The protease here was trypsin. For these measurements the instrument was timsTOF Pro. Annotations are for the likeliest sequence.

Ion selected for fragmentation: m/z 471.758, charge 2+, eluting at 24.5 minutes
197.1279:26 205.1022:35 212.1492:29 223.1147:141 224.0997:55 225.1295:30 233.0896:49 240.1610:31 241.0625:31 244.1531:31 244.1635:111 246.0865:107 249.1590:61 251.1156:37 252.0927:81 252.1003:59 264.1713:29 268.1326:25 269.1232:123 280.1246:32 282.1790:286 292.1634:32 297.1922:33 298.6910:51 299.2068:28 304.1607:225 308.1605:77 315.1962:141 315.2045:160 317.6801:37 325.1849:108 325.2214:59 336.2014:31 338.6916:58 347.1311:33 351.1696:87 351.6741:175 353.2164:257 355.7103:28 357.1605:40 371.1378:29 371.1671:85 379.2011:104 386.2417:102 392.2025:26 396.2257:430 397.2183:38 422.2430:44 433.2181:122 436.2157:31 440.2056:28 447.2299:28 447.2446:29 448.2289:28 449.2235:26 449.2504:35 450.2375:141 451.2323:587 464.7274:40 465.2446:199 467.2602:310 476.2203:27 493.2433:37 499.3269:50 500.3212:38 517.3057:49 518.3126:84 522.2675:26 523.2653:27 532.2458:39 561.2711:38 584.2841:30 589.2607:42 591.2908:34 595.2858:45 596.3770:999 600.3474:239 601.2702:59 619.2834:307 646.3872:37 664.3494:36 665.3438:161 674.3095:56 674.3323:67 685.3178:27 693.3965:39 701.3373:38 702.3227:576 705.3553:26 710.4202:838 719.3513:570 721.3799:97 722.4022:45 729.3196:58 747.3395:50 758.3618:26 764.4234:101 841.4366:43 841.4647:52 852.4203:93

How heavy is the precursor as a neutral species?
It is 941.501 Da, since (m/z − 1.00728) × 2 gives that value.

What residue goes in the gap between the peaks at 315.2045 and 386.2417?
A gap of 71.0372 fits alanine (A), residue mass 71.0371.

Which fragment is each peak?
y2 +PK = 244.1635; y3 +A = 315.2045; y4 +A = 386.2417; y5 +I = 499.3269; y6 +P = 596.3770; y6 2+ = 298.6910; y7 +N = 710.4202; y7 2+ = 355.7103; y8 +M = 841.4647; y3-H2O = 297.1922; y7-NH3 = 693.3965; a2 = 205.1022; PIA internal = 282.1790; NPI internal = 325.1849; PIAA internal = 353.2164; NPIA internal = 396.2257

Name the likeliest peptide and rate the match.
TMNPIAAPK
Assignment confidence: 99%

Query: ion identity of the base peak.
m/z 596.3770 is due to y6, that is, the last 6 residues (PIAAPK), charge 1+.